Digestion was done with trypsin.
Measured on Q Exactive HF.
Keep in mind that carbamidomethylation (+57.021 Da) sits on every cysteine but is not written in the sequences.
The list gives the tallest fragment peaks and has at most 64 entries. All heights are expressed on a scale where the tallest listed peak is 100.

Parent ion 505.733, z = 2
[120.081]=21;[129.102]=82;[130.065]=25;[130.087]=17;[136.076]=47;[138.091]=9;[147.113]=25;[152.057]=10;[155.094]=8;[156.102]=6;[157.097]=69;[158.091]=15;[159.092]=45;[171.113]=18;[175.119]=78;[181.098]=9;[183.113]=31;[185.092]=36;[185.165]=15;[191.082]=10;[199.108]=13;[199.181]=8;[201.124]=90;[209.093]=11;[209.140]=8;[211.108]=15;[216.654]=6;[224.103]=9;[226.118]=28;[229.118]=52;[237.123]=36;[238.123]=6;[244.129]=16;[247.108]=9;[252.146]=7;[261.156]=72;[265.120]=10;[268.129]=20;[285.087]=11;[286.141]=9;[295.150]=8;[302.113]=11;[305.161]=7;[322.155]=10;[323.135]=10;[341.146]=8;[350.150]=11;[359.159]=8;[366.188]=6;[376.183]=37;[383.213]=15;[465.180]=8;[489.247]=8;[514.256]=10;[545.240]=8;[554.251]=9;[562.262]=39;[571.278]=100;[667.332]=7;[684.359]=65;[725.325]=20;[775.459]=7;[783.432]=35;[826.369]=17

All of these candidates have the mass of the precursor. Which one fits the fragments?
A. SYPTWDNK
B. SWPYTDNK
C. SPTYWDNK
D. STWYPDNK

SPTYWDNK, labeled C. The number of matched b and y ions is 4 for A, 3 for B, 8 for C and 4 for D.

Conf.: firm
Peak identities: 129.102 is y1-H2O | 261.156 is y2 | 157.097 is a2 | 136.076 is immonium Y | 159.092 is immonium W | 562.262 is y4 | 376.183 is y3 | 185.092 is b2 | 147.113 is y1 | 268.129 is b3-H2O | 725.325 is y5 | 826.369 is y6 | 130.087 is y1-NH3 | 244.129 is y2-NH3 | 286.141 is b3 | 465.180 is YWD internal | 359.159 is y3-NH3 | 545.240 is y4-NH3